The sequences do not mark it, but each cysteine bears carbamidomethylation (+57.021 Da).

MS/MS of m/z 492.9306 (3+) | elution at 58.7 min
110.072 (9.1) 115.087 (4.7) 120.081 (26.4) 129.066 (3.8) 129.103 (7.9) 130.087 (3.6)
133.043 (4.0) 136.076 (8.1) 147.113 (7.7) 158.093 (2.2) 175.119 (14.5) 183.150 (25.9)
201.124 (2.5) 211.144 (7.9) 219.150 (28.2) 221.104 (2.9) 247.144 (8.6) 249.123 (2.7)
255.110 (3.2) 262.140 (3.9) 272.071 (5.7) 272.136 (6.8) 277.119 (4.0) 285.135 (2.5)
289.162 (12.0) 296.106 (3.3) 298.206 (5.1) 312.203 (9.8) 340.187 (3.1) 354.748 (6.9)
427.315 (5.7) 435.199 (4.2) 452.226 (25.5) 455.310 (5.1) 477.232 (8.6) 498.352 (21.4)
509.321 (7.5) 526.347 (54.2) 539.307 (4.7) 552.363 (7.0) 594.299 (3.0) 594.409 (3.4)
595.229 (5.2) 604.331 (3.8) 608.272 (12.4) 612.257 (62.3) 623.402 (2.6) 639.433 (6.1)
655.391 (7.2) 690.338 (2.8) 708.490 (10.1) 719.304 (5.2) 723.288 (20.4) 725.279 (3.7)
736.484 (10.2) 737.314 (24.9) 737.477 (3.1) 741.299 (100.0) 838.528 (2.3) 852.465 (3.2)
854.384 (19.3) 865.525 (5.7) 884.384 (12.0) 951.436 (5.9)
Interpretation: KRGLAPIECYNR (confidence 99%)
Modified residues: only the fixed ones | Molecular formula: C63H105N21O18S | Precursor mass error: +2.2 ppm | Protein: Structural maintenance of chromosomes flexible hinge domain-containing protein 1 (SMCHD1, A6NHR9) | Protein's organism: Homo sapiens | Residues the ladder does not order: K1-L4
Fragment ions:
133.043 imm. C(cam)
136.076 imm. Y
158.093 y1-NH3+
175.119 y1+
183.150 internal PI-CO
211.144 internal PI
272.136 y2-NH3+
289.162 y2+
312.203 b6++
340.187 internal PIE
427.315 a4+
435.199 y3-NH3+
452.226 y3+
455.310 b4+
498.352 a5+
509.321 b5-NH3+
526.347 b5+
595.229 y4-NH3+
612.257 y4+
623.402 b6+
708.490 a7+
723.288 y5-H2O+
736.484 b7+
741.299 y5+
854.384 y6+
865.525 b8+
951.436 y7+
Probable second peptide in the scan: VFEMSQDK, 2+, precursor 492.23. Ions: y1+ 147.113, b2+ 247.144, y2+ 262.140, y4+ 477.232, y5+ 608.272, y6+ 737.314, y7+ 884.384

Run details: This one is from Homo sapiens. Sample details: strain: HEK293T; material: cells; method: Q Exactive, data-dependent MS/MS. Proteins were proteolysed with trypsin. Ion dissociation was performed by HCD.